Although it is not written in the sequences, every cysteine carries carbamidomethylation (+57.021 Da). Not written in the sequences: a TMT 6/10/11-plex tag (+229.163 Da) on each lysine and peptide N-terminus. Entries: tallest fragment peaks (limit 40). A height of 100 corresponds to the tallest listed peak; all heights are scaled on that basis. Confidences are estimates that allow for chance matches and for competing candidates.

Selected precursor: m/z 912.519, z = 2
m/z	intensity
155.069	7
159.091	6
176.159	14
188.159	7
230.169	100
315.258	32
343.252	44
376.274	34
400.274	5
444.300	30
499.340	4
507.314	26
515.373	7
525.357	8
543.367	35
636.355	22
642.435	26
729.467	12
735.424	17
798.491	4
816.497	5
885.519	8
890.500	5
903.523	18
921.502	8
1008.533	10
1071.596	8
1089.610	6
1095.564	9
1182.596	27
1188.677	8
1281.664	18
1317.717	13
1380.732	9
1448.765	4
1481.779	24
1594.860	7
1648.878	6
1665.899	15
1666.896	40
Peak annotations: y1 376.274, y2 507.314, y3 636.355, y4 735.424, y5 921.502, y6 1008.533, y7 1095.564, y8 1182.596, y9 1281.664, y10 1380.732, y11 1481.779, b1 343.252, b2 444.300, b3 543.367, b4 642.435, b5 729.467, b6 816.497, b7 903.523, b8 1089.610, b9 1188.677, b10 1317.717, b11 1448.765, b3-H2O 525.357, b6-H2O 798.491, b7-H2O 885.519, b8-H2O 1071.596, a1 315.258, a3 515.373, imm W 159.091, whole tag 230.169
Proposed peptide: ITVVSSSWVEMK
Reliability: almost certain
Chemical formula: C77[13C]8H140N16[15N]2O23S
Calculated monoisotopic mass: 1823.0269 Da
Explained intensity: 84%
Backbone bonds with an ion: 11 of 11
Organism: Nematostella vectensis
Order taken from the database: none

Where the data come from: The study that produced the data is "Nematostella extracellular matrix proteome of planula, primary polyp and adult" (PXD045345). Species sampled: Nematostella vectensis. Experimental condition: material: decellularized mesoglea (extracellular matrix). The protease used was trypsin. The instrument was Q Exactive.